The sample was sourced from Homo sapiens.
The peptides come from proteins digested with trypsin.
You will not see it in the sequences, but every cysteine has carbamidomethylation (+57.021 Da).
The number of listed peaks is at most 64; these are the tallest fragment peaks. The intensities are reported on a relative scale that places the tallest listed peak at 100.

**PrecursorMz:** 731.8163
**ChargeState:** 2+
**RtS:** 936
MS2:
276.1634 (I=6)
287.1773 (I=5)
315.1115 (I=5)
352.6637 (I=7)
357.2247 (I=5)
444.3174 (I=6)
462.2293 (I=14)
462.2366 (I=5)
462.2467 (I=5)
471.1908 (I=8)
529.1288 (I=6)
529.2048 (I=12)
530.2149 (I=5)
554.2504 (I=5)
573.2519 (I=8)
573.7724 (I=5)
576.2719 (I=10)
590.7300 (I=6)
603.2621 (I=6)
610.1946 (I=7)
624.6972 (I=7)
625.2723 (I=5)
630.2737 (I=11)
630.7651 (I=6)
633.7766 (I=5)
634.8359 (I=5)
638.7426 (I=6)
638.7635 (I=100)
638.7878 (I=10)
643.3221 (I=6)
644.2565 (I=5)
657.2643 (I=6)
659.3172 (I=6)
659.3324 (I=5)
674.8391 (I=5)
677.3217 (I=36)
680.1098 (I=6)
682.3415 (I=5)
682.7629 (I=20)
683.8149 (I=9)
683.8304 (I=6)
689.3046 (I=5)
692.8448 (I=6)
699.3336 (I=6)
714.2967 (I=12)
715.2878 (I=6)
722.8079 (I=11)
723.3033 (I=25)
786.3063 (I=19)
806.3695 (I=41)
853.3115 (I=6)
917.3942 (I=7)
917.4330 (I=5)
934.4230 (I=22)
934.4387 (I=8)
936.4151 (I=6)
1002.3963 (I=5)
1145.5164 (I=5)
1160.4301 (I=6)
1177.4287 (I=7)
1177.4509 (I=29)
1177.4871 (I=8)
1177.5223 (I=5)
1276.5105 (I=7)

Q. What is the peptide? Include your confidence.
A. SVVY(+79.97)QETNGETR
P(correct): 99%

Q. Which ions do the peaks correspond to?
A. 638.7635 y10^2+ | 806.3695 y7 | 677.3217 y6 | 1177.4509 y9 | 723.3033 precursor-NH3^2+ | 934.4230 y8 | 786.3063 b6 | 462.2293 y4 | 529.2048 b4 | 722.8079 precursor-H2O^2+ | 576.2719 y5 | 917.3942 y8-NH3 | 1276.5105 y10 | 659.3172 y6-H2O | 276.1634 y2 | 1160.4301 y9-NH3 | 657.2643 b5